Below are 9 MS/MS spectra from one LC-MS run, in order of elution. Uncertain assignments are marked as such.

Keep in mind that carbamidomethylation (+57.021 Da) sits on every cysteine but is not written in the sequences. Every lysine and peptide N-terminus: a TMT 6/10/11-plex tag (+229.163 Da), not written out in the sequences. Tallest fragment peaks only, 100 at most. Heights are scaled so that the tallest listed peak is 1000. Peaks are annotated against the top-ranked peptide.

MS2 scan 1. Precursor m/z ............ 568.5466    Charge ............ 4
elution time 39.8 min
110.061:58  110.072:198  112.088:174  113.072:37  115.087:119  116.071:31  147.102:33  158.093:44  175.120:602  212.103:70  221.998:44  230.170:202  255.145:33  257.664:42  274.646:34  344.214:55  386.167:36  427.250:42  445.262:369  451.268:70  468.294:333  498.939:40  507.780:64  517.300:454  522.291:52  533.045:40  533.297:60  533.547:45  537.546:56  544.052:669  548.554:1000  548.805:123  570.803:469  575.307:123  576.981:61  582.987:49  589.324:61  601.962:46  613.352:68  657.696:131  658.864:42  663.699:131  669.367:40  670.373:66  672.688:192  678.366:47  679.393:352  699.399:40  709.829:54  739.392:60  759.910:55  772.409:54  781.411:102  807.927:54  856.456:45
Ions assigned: y1 +R 175.120 | y4 +PPV 468.294 | y6 +PN 679.393 | y9^2 +PTR 517.300 | b2 +GG 344.214 | b3 +T 445.262 | b5 +PA 613.352 | b6 +G 670.373 | b9^2 +STR 507.780 | b16^3 601.962 | y1-NH3 158.093 | y4-NH3 451.268 | b3-H2O 427.250 | b7-H2O 739.392 | b11-H3PO4^2 570.803 | prec-H3PO4^4 544.052 | internal-PN 212.103 | imm(R-NH3) 112.088 | whole tag 230.170
Ranking: {"GGTPAGSTRGS[+79.9663]PTRPNPPVR": 0.75, "GGTPAGS[+79.9663]TRGSPTRPNPPVR": 0.10}
These differ only in where the modification sits.

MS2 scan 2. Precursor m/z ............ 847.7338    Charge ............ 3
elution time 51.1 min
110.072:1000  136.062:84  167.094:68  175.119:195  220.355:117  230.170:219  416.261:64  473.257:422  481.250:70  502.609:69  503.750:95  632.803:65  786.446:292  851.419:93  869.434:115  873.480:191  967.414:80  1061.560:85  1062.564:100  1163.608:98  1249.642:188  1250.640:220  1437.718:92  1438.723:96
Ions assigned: y1 +R 175.119 | y3 +LQ 416.261 | y7 786.446 | y8 +S 873.480 | y10 +ST 1061.560 | y12 +ST 1249.642 | y14 +ST 1437.718 | b9 967.414 | b3-H3PO4 473.257 | b9-H3PO4 869.434 | b10-H3PO4^2 503.750 | imm(H) 110.072 | whole tag 230.170 | y10+i 1062.564 | y12+i 1250.640 | y14+i 1438.723
Ranking: {"SSS[+79.9663]PGAGGGHSTSTSTSPATTLQR": 0.60, "S[+79.9663]SSPGAGGGHSTSTSTSPATTLQR": 0.15, "SS[+79.9663]SPGAGGGHSTSTSTSPATTLQR": 0.10}
These differ only in where the modification sits.

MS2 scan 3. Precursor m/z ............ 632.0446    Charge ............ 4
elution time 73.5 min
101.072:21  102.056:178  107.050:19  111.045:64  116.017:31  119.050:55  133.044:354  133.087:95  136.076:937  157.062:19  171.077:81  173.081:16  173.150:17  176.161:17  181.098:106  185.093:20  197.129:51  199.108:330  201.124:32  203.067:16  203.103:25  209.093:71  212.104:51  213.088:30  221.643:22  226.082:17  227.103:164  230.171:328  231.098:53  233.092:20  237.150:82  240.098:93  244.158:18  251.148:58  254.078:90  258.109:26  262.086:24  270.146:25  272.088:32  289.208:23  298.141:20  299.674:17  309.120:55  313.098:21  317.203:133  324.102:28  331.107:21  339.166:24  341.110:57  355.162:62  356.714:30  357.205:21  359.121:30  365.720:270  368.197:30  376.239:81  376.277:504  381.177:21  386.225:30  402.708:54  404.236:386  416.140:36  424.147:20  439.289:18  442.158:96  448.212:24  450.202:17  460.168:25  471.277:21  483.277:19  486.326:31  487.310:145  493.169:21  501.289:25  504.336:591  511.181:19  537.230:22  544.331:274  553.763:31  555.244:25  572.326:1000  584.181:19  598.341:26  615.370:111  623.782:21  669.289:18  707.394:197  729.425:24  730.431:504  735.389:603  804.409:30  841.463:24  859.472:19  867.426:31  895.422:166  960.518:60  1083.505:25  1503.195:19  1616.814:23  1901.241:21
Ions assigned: y1 +K 376.277 | y2 +Q 504.336 | y4 +PE 730.431 | y4^2 365.720 | y5 +E 859.472 | y6 +T 960.518 | b1 +S 317.203 | b2 +S 404.236 | b3 +P 501.289 | b4 +A 572.326 | b5 +Y 735.389 | b6 +C 895.422 | b8 +TS 1083.505 | y2-H2O 486.326 | y2-NH3 487.310 | y2-NH3^2 244.158 | y3-H2O 615.370 | y4-H2O^2 356.714 | y4-NH3^2 357.205 | y5-H2O 841.463 | b2-H2O 386.225 | b3-H2O 483.277 | a1 289.208 | a2 376.239 | a4 544.331 | a5 707.394 | a6 867.426 | internal-SP 185.093 | internal-EP-CO 199.108 | internal-TE-CO 203.103 | internal-EP-H2O 209.093 | internal-TE-H2O 213.088 | internal-EP 227.103 | internal-TE 231.098 | internal-EQ-H2O 240.098 | internal-EQ 258.109 | internal-CT 262.086 | internal-YC 324.102 | internal-PEQ 355.162 | imm(Q) 101.072 | imm(E) 102.056 | imm(C(cam)) 133.044 | imm(Y) 136.076 | whole tag 230.171
Ranking: {"SSPAYCTSSS[+79.9663]DITEPEQK": 0.45, "SSPAYCTSS[+79.9663]SDITEPEQK": 0.45, "SSPAYCTS[+79.9663]SSDITEPEQK": 0.05}
These differ only in where the modification sits.

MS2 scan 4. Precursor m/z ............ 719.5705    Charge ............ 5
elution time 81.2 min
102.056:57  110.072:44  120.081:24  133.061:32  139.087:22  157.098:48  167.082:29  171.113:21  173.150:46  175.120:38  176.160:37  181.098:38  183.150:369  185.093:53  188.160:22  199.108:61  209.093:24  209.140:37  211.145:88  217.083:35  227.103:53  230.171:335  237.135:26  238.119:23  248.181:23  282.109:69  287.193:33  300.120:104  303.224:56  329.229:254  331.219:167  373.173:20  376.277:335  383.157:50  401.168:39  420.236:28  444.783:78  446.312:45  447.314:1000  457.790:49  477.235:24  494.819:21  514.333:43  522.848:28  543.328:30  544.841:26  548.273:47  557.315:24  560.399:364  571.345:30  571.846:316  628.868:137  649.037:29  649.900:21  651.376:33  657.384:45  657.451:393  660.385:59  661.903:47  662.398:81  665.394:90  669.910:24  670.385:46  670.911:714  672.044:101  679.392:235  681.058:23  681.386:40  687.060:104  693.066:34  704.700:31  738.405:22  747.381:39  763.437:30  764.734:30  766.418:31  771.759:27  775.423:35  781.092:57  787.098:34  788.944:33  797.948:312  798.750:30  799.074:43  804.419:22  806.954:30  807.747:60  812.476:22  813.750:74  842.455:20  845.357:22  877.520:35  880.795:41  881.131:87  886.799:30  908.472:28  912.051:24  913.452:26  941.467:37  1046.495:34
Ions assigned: y1 +K 376.277 | y2 +A 447.314 | y3 +I 560.399 | y4 +P 657.451 | y4^2 329.229 | b1 +T 331.219 | b3 +PE 557.315 | b4^2 +K 457.790 | b5^2 +L 514.333 | b6^2 +D 571.846 | b7^2 +N 628.868 | b8^2 +T 679.392 | b10^2 +PA 763.437 | b8-H2O^2 670.385 | b11-H3PO4^2 797.948 | a1 303.224 | internal-PS-CO 157.098 | internal-PS-H2O 167.082 | internal-TP-CO 171.113 | internal-TP-H2O 181.098 | internal-PI-CO 183.150 | internal-PS 185.093 | internal-TP 199.108 | internal-PE-H2O 209.093 | internal-PI 211.145 | internal-DT 217.083 | internal-PE 227.103 | internal-PSD-H2O 282.109 | internal-PSD 300.120 | internal-PSDT 401.168 | internal-PEKLD 812.476 | imm(E) 102.056 | whole tag 230.171
Ranking: {"TPEKLDNTPAS[+79.9663]PPRS[+79.9663]PTEPSDTPIAK": 0.40, "TPEKLDNTPAS[+79.9663]PPRSPTEPSDT[+79.9663]PIAK": 0.10, "TPEKLDNTPAS[+79.9663]PPRSPTEPS[+79.9663]DTPIAK": 0.10, "TPEKLDNTPAS[+79.9663]PPRSPT[+79.9663]EPSDTPIAK": 0.10}
These differ only in where the modification sits.

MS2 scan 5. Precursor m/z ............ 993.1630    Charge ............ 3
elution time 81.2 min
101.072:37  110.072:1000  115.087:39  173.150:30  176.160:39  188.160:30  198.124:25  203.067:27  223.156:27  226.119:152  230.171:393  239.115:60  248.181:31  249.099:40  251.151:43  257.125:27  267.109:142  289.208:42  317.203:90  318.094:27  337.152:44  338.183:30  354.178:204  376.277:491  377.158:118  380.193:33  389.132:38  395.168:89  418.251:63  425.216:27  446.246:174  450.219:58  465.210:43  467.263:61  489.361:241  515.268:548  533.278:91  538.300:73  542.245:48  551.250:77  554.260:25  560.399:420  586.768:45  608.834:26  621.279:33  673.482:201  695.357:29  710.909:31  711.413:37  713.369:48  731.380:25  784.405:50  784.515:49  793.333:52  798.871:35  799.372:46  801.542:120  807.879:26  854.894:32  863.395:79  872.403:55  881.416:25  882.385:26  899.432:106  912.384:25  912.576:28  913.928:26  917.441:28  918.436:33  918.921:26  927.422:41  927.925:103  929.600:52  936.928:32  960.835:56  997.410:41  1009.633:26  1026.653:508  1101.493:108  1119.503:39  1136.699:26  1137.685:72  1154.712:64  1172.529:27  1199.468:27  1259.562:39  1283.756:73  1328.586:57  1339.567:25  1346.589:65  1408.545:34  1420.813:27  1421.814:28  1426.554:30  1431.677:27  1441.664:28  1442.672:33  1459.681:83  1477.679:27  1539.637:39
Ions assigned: y1 +K 376.277 | y2 +I 489.361 | y3 +A 560.399 | y4 +I 673.482 | y5 +Q 801.542 | y6 +Q 929.600 | y7 +P 1026.653 | y8 +Q 1154.712 | y9 +E 1283.756 | y10 +H 1420.813 | y10^2 710.909 | b1 +S 317.203 | b2 +E 446.246 | b6 882.385 | b7 +D 997.410 | b9 +SD 1199.468 | b15^2 912.384 | y5-NH3 784.515 | y6-NH3 912.576 | y7-NH3 1009.633 | y8-NH3 1137.685 | b3-H3PO4 515.268 | b5-H3PO4 713.369 | b5-H2O 793.333 | b6-H3PO4 784.405 | b7-H3PO4 899.432 | b9-H3PO4 1101.493 | b10-H3PO4 1172.529 | b11-H3PO4 1259.562 | b12-H3PO4 1346.589 | b12-H2O 1426.554 | b13-H3PO4 1459.681 | b13-H2O 1539.637 | b14-H3PO4^2 798.871 | b15-H3PO4^2 863.395 | b16-H3PO4^2 927.422 | a1 289.208 | a2 418.251 | internal-QP-CO 198.124 | internal-DS 203.067 | internal-LH-CO 223.156 | internal-QP 226.119 | internal-HE-CO 239.115 | internal-HE-H2O 249.099 | internal-LH 251.151 | internal-QQ 257.125 | internal-HE 267.109 | internal-DSD 318.094 | internal-SLH 338.183 | internal-QPQ 354.178 | internal-HEQ-H2O 377.158 | internal-LHE 380.193 | internal-ADSD 389.132 | internal-HEQ 395.168 | internal-SSLH 425.216 | internal-PQQI 467.263 | internal-PQQIA 538.300 | imm(Q) 101.072 | imm(H) 110.072 | whole tag 230.171 | y10^2+i 711.413 | b14-H3PO4^2+i 799.372 | y10+i 1421.814
Ranking: {"SES[+79.9663]PTADSDASSLHEQPQQIAIK": 0.75, "SESPT[+79.9663]ADSDASSLHEQPQQIAIK": 0.20}
These differ only in where the modification sits.

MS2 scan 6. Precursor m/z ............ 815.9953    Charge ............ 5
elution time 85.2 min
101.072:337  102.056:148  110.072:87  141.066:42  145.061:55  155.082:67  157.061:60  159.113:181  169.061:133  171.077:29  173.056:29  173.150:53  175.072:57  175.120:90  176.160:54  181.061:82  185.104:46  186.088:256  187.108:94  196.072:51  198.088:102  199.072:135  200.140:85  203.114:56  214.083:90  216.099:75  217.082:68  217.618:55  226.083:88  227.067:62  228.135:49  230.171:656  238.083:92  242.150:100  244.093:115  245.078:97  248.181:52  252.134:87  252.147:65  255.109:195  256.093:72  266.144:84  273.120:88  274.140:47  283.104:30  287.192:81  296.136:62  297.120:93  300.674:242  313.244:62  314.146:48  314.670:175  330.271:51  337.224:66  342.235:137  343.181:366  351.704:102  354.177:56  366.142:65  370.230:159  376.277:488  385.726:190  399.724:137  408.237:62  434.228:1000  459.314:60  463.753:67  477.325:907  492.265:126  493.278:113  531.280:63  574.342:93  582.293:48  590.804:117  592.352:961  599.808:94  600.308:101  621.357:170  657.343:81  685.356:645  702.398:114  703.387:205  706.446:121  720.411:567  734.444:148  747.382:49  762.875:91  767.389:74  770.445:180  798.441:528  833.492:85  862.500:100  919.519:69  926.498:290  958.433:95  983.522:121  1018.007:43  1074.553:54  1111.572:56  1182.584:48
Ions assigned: y1 +K 376.277 | y2 +T 477.325 | y3 +D 592.352 | y4 +Q 720.411 | y5 +L 833.492 | b1 +G 287.192 | b2 +M[+15.9949] 434.228 | b3 +P 531.280 | b5 +PG 685.356 | b6 +L 798.441 | b7 +Q 926.498 | b8 +G 983.522 | b9 +Q 1111.572 | y2-H2O 459.314 | y3-H2O 574.342 | y4-H2O 702.398 | y4-NH3 703.387 | y4-H2O^2 351.704 | y14-NH3^2 1018.007 | b2-CH4SO 370.230 | b5-CH4SO 621.357 | b6-CH4SO 734.444 | b7-CH4SO 862.500 | b8-CH4SO 919.519 | b19-H2O^2 1182.584 | a6 770.445 | internal-SG 145.061 | internal-PG 155.082 | internal-SS-H2O 157.061 | internal-VS-CO 159.113 | internal-GD 173.056 | internal-SS 175.072 | internal-QG 186.088 | internal-VS 187.108 | internal-SE-H2O 199.072 | internal-NL-CO 200.140 | internal-EN-CO 216.099 | internal-SE 217.082 | internal-EN-H2O 226.083 | internal-DE-H2O 227.067 | internal-NL 228.135 | internal-LQ 242.150 | internal-EN 244.093 | internal-DE 245.078 | internal-PPG 252.134 | internal-VSS 274.140 | internal-QGQ 314.146 | internal-PPGLQ 493.278 | imm(Q) 101.072 | imm(E) 102.056 | whole tag 230.171
Ranking: {"GM[+15.9949]PPGLQGQS[+79.9663]VSSGSSEIKSDDEGDENLQDTK": 0.30, "GM[+15.9949]PPGLQGQSVS[+79.9663]SGSSEIKSDDEGDENLQDTK": 0.10, "GM[+15.9949]PPGLQGQSVSS[+79.9663]GSSEIKSDDEGDENLQDTK": 0.10, "GM[+15.9949]PPGLQGQSVSSGSSEIKS[+79.9663]DDEGDENLQDTK": 0.10}
These differ only in where the modification sits.

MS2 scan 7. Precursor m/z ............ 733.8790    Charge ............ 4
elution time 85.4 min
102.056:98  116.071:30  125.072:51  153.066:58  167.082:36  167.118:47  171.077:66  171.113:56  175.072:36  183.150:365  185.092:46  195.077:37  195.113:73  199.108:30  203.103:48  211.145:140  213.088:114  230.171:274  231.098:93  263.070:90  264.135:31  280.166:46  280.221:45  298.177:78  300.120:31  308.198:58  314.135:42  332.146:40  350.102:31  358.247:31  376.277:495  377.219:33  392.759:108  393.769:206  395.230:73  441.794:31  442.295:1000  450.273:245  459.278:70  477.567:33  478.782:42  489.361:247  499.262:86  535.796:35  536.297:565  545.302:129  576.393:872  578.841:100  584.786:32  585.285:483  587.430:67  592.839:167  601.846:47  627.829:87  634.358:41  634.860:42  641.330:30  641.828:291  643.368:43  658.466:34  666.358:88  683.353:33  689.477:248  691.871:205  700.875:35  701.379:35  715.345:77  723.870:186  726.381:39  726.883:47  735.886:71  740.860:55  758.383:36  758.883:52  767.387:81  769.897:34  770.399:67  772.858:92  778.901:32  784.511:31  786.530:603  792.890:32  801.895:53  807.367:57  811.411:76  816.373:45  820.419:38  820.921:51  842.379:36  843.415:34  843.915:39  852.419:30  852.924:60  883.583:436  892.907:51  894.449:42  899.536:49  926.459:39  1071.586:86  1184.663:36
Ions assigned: y1 +K 376.277 | y2 +I 489.361 | y3 +S 576.393 | y4 +I 689.477 | y5 +P 786.530 | y5^2 393.769 | y6 +P 883.583 | y6^2 442.295 | b1 +K 587.430 | b2 +A 658.466 | b3^2 +G 358.247 | b5^2 +S[+79.9663]D 499.262 | b7^2 +GD 585.285 | b8^2 +I 641.828 | b9^2 +M[+15.9949] 715.345 | b10^2 +D 772.858 | b11^2 +S 816.373 | b4-H3PO4 784.511 | b4-H3PO4^2 392.759 | b5-H3PO4 899.536 | b5-H3PO4^2 450.273 | b6-H3PO4^2 478.782 | b7-H3PO4 1071.586 | b7-H3PO4^2 536.297 | b8-H3PO4 1184.663 | b8-H3PO4^2 592.839 | b9-H3PO4^2 666.358 | b10-H3PO4^2 723.870 | b11-H3PO4^2 767.387 | b11-H2O^2 807.367 | internal-PP-CO 167.118 | internal-TP-CO 171.113 | internal-SS 175.072 | internal-PI-CO 183.150 | internal-PP 195.113 | internal-TP 199.108 | internal-TE-CO 203.103 | internal-PI 211.145 | internal-TE-H2O 213.088 | internal-TE 231.098 | internal-M[+15.9949]D 263.070 | internal-PIS-H2O 280.166 | internal-PIS 298.177 | internal-PPI 308.198 | internal-TET-H2O 314.135 | internal-TET 332.146 | internal-M[+15.9949]DS 350.102 | internal-PPIS 395.230 | imm(E) 102.056 | whole tag 230.171
Ranking: {"KAGS[+79.9663]DGDIM[+15.9949]DSSTETPPISIK": 0.99}

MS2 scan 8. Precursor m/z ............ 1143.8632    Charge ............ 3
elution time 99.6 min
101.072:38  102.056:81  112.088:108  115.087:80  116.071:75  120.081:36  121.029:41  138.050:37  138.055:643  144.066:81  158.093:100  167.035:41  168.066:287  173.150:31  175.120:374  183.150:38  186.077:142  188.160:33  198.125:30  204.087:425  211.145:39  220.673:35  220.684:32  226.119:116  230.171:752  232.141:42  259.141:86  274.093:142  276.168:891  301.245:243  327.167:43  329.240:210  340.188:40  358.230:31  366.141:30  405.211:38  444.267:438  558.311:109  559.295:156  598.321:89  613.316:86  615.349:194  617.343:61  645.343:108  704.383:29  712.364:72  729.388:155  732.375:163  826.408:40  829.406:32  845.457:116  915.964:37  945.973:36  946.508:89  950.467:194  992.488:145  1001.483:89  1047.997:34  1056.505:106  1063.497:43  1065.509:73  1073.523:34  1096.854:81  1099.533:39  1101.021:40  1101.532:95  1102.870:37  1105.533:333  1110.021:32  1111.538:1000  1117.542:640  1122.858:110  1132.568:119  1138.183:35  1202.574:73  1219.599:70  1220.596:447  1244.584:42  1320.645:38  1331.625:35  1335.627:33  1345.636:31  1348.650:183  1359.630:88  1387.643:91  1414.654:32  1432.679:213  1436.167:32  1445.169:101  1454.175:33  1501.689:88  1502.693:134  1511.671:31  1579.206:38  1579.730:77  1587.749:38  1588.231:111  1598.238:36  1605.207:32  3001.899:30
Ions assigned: y1 +R 175.120 | y2 +T 276.168 | y3 +E 405.211 | y5 +PL 615.349 | y6 +N 729.388 | y9 +TNE 1073.523 | y10 +F 1220.596 | y11 +D 1335.627 | y12 +P 1432.679 | b1 +V 329.240 | b2 +D 444.267 | b3 +N 558.311 | b4 +S 645.343 | b5 +S 732.375 | b6 +L 845.457 | b7 +T 946.508 | b9 +GE 1132.568 | b10 +S 1219.599 | b11 +E 1348.650 | b15^2 915.964 | y1-NH3 158.093 | y2-NH3 259.141 | y5-NH3 598.321 | y6-NH3 712.364 | y9-NH3 1056.505 | y12-H2O 1414.654 | y13-H3PO4 1501.689 | y14-H3PO4^2 829.406 | y17-H3PO4^2 992.488 | y25-H3PO4^2 1387.643 | b10-NH3 1202.574 | b11-NH3 1331.625 | b16-H3PO4^2 950.467 | a1 301.245 | a5 704.383 | a11 1320.645 | prec-NH3^3 1138.183 | internal-PL-CO 183.150 | internal-PQ-CO 198.125 | internal-PL 211.145 | internal-PQ 226.119 | internal-PQT 327.167 | internal-PLE 340.188 | imm(Q) 101.072 | imm(E) 102.056 | imm(R-NH3) 112.088 | imm(F) 120.081 | whole tag 230.171 | y13-H3PO4+i 1502.693
Ranking: {"VDNSSLTGESEPQTRS[+79.9663]PDFTNENPLETR": 0.99}

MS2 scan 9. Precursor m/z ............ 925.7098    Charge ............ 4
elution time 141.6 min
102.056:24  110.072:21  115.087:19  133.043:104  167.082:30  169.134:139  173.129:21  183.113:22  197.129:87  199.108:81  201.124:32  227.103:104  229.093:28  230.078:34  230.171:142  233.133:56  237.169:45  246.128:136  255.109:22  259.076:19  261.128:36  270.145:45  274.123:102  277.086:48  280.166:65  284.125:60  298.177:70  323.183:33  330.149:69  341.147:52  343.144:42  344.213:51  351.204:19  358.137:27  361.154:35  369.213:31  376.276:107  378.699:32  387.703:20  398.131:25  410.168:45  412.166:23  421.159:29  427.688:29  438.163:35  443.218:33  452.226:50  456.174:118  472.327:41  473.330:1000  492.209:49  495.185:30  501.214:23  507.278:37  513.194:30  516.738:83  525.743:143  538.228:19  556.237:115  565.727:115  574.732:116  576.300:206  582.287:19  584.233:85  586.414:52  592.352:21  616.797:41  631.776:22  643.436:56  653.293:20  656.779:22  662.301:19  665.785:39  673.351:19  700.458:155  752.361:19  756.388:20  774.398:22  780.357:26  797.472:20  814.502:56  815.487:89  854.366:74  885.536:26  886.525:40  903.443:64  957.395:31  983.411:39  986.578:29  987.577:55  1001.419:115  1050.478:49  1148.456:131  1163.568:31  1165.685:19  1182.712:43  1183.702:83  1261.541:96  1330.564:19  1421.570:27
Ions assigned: y1 +K 376.276 | y2 +P 473.330 | y2^2 237.169 | y3 +L 586.414 | y4 +G 643.436 | y5 +G 700.458 | y6 +N 814.502 | y7 +A 885.536 | y8 +T 986.578 | y10 +PV 1182.712 | b1 +N 344.213 | b2 +Y 507.278 | b6 1001.419 | b7 +M[+15.9949] 1148.456 | b8 +I 1261.541 | b9 +C 1421.570 | y6-NH3 797.472 | y10-NH3 1165.685 | b3-H3PO4 576.300 | b4-H3PO4 673.351 | b5-H3PO4 774.398 | b5-H2O 854.366 | b6-H3PO4 903.443 | b6-H2O 983.411 | b7-H3PO4 1050.478 | b8-H3PO4 1163.568 | internal-PV-CO 169.134 | internal-IS-CO 173.129 | internal-IS-H2O 183.113 | internal-PV 197.129 | internal-PT 199.108 | internal-IS 201.124 | internal-PE 227.103 | internal-NGG 229.093 | internal-GGD 230.078 | internal-M[+15.9949]I-CO 233.133 | internal-IC-CO 246.128 | internal-EM[+15.9949]-H2O 259.076 | internal-M[+15.9949]I 261.128 | internal-IC 274.123 | internal-EM[+15.9949] 277.086 | internal-PVT-H2O 280.166 | internal-PEG 284.125 | internal-PVT 298.177 | internal-PEGG 341.147 | internal-CIS-H2O 343.144 | internal-CIS 361.154 | internal-APVT 369.213 | internal-M[+15.9949]IC 421.159 | internal-PEGGD 456.174 | internal-PEGGDG 513.194 | imm(E) 102.056 | imm(C(cam)) 133.043 | whole tag 230.171
Ranking: {"NYS[+79.9663]PTEM[+15.9949]ICISSLLPEGGDGAPVTANGGLPK": 0.99}

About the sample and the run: Species sampled: Mus musculus. Experimental condition: method: TMT labelled, phosphopeptide enrichment, LC-MS/MS. Digestion: trypsin. Fragmentation | HCD.